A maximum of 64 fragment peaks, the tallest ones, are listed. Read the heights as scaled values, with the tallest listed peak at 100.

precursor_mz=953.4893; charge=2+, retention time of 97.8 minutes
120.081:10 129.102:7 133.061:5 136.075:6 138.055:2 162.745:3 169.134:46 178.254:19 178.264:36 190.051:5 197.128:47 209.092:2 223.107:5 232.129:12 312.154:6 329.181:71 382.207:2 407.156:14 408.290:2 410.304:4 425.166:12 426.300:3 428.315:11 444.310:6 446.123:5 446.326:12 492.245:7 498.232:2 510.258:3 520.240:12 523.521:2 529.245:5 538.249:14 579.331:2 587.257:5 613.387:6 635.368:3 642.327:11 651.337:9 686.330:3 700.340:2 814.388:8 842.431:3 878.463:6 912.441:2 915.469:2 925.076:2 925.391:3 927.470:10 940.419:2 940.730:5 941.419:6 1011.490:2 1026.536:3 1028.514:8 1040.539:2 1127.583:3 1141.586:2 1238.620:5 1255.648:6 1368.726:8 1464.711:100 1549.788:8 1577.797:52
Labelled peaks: y1 +N = 133.061, y2 +V = 232.129, y3 +P = 329.181, y6 +EDI = 686.330, y7 +R = 842.431, y8 +W = 1028.514, y9 +V = 1127.583, y10 +Q = 1255.648, y11 +I = 1368.726, b2 +[Gln->pyro-Glu]-QP = 209.092, b4 +DT = 425.166, b5 +I = 538.249, b6 +I = 651.337, b8 +QV = 878.463, b12 = 1464.711, b13 +I = 1577.797, y3-NH3 = 312.154, y8-NH3 = 1011.490, y10-NH3 = 1238.620, b4-H2O = 407.156, b5-H2O = 520.240, a5 = 510.258, internal-PV-CO = 169.134, internal-PV = 197.128, internal-WRED = 587.257
What it could be:
#1 [Gln->pyro-Glu]-QPDTIIQVWREDIPVN	almost certain
Modifications: cyclisation to pyroglutamate on the N-terminus; Theoretical neutral mass: 1904.9632 Da; Precursor error: +0.4 ppm; Share of listed intensity explained: 66%; Cleavages seen: 12 of 15; From protein: Beta-hexosaminidase subunit alpha (HEXA, P06865); Residues: 384-399; Protein's organism: Homo sapiens; Neutral mass: 1904.964 Da; Stretches of unproven order: Q1-P2, D3-T4, E11-D12

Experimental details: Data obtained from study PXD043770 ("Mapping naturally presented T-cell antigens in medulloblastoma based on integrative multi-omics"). Species sampled: Homo sapiens. Sample details: material: brain tumor tissue; clinical group: medulloblastoma; extract: HLA class II immunoprecipitation (Tü39 and L243). Proteolytic digestion was not part of the sample preparation. The peptide ions were fragmented by HCD; the mass spectrometer was Orbitrap Fusion Lumos.